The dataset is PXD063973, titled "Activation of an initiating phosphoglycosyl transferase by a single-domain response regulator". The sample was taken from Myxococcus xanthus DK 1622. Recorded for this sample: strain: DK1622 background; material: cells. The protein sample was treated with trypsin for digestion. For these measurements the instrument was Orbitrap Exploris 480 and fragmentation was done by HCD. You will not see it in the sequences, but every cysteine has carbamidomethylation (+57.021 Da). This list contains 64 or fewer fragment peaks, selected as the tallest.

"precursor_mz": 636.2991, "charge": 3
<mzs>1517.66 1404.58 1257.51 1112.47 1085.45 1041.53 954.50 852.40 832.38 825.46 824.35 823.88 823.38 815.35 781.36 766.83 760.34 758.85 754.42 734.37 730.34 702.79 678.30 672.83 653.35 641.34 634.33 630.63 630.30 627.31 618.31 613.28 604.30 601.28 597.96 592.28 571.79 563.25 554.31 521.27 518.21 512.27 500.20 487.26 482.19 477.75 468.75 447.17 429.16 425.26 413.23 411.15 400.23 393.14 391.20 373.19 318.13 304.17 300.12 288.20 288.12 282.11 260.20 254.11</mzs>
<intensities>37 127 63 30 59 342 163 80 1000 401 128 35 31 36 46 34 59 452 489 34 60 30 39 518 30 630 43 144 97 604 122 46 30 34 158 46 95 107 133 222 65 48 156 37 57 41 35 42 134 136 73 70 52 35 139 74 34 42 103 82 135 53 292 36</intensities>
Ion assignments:
- y2 +IK, 260.20
- y5 +TYE, 653.35
- y11 2+, 672.83
- y12 2+ +D, 730.34
- y13 2+ +G, 758.85
- y14 2+ +F, 832.38
- y15 3+ +K, 597.96
- b3 +DKF, 391.20
- b5 +GD, 563.25
- b12 2+, 678.30
- b14 2+ +YE, 824.35
- y14-H2O 2+, 823.38
- y14-NH3 2+, 823.88
- b3-H2O, 373.19
- b14-H2O 2+, 815.35
- p-H2O 3+, 630.30
- p-NH3 3+, 630.63
- internal-GET, 288.12
Possible peptides:
- DKFGDYREGGETYEIK (strong, 90%)
Modified residues: none; Theoretical neutral mass: 1905.8745 Da; Intensity explained: 39%; Organism: Myxococcus xanthus; Residues the ladder does not order: Y6-E11, Y13-E14, I15-K16